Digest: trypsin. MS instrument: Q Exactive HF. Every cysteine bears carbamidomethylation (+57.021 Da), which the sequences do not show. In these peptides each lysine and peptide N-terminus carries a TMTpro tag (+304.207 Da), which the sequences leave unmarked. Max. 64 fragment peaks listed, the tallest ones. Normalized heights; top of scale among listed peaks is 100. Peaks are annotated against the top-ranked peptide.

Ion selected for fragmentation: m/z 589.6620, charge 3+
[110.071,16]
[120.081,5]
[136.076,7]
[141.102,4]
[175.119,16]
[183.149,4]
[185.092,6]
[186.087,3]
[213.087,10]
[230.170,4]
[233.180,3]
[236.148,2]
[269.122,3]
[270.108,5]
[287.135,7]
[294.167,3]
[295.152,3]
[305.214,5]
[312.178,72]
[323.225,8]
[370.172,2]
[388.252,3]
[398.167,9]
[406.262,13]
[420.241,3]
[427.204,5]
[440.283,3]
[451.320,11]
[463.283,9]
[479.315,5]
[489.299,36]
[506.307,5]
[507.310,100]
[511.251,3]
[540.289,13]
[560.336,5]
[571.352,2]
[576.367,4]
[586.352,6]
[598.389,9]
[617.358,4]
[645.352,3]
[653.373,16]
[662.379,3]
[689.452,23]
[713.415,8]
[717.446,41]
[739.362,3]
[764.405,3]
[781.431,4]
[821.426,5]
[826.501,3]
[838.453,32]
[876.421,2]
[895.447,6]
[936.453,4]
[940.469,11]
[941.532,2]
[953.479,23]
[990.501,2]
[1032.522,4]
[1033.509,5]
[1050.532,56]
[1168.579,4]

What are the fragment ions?
y1 = 175.119 | y2 = 312.178 | y3 = 427.204 | y4 = 540.289 | y5 = 653.373 | y6 = 781.431 | y7 = 838.453 | y8 = 953.479 | y9 = 1050.532 | b1 = 406.262 | b2 = 507.310 | b4 = 717.446 | y2-H2O = 294.167 | y2-NH3 = 295.152 | y6-NH3 = 764.405 | y7-NH3 = 821.426 | y8-NH3 = 936.453 | y9-H2O = 1032.522 | y9-NH3 = 1033.509 | b2-H2O = 489.299 | b3-H2O = 586.352 | a2 = 479.315 | a3 = 576.367 | a4 = 689.452 | int. PD-CO = 185.092 | int. GQ = 186.087 | int. PD = 213.087 | int. PDG = 270.108 | int. PDGQ = 398.167 | int. PDGQI = 511.251 | H immonium = 110.071 | tag ion = 305.214

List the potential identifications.
TTPLPDGQILDHR
Match confidence: 99%

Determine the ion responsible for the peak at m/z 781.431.
m/z 781.431 is y6: the last 6 residues (QILDHR), charge 1+.